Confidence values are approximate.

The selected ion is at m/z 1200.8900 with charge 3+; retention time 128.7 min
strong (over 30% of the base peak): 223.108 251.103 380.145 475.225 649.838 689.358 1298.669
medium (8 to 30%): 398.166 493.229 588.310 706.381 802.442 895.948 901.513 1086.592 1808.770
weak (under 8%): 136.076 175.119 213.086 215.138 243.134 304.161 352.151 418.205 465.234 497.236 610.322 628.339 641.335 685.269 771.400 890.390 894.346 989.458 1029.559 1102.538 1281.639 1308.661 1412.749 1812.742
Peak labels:
ion	m/z
y1 +R	175.12
y2 +E	304.16
y3 +N	418.21
y4 +G	475.23
y5 +I	588.31
y6 +T	689.36
y7 +I	802.44
y8 +V	901.51
y9 +Q	1029.56
y10 +G	1086.59
y12 +PD	1298.67
y12++	649.84
y13++ +L	706.38
y16++ +SYE	895.95
y12-NH3	1281.64
int PD	213.09
int IT	215.14
int SY-CO	223.11
int EL	243.13
int SY	251.10
int SYE	380.15
int PDGQ	398.17
int SYEL	493.23
int PDGQV	497.24
int PDGQVI	610.32
Y immonium	136.08
Likeliest peptide: [Acetyl]-DSEQEMAMAASSSSVEKSYELPDGQVITIGNER [85%]; or none of these [15%]
Formula: C148H238N40O60S2 | Calculated monoisotopic mass: 3599.6243 Da | Mass error: +6.6 ppm | Explained intensity: 89% | Backbone bonds with an ion: 13 of 32 | Protein's organism: Homo sapiens | Residues whose order the peaks leave open: D1-K17, S18-E20, P22-D23

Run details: The sample comes from Homo sapiens. Conditions of this sample: material: prostate tissue, FFPE radical prostatectomy; method: Super-SILAC spike-in standard, Q Exactive; extract: whole cell protein extract, FASP digest, SAX fractionation. Precursors were fragmented using HCD.